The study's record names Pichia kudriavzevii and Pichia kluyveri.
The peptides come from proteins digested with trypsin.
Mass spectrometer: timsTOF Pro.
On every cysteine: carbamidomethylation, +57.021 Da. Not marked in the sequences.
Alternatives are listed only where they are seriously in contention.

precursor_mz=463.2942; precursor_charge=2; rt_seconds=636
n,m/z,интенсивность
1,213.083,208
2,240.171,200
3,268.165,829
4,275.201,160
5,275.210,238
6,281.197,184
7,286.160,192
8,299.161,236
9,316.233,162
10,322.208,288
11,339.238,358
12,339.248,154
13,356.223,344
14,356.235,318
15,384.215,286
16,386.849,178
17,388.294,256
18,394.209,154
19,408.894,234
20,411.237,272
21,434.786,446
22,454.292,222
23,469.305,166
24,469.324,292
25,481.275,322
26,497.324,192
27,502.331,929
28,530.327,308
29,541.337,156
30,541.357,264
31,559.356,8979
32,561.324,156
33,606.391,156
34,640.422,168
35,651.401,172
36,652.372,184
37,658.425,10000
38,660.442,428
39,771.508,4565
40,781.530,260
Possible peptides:
* GPIVGGGIKK (prob. 0.99)
Modified residues: none
Chemical formula: C42H76N12O11
Precursor mass error: -1.9 ppm
Matched intensity: 80%
Cleavages seen: 8 of 9
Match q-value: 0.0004
Observed mass: 924.574 Da
What each peak is:
- a3, 240.171
- b3, 268.165
- y2, 275.210
- y3, 388.294
- y9 2+, 434.786
- p-H2O 2+, 454.292
- b6, 481.275
- y5, 502.331
- y6, 559.356
- y7, 658.425
- y8, 771.508